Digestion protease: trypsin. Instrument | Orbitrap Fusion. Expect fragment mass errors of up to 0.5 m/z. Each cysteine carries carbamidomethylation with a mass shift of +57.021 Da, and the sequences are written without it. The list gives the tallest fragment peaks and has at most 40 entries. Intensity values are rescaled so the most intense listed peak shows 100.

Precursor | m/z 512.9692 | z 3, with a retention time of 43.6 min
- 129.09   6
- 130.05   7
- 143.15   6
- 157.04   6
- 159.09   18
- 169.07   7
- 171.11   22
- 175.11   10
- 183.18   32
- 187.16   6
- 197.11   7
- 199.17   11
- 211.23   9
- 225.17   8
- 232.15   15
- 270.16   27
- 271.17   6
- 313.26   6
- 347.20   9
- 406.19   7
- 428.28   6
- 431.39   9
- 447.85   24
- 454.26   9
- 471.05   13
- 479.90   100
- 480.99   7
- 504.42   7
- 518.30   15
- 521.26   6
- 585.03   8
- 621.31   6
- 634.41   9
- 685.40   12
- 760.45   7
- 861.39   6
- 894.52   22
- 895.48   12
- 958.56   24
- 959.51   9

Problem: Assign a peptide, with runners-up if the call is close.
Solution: LGVVPIPTNKPM(+15.99)VR (confidence 99%)

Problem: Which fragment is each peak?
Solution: {"143.15": "a_2", "157.04": "y_1-18", "171.11": "b_2", "175.11": "y_1", "211.23": "y_3^2", "270.16": "b_3", "431.39": "y_7^2", "479.90": "y_8^2", "518.30": "y_4", "585.03": "y_10^2", "634.41": "y_11^2", "760.45": "y_6", "861.39": "y_7", "958.56": "y_8", "959.51": "y_8 M+1"}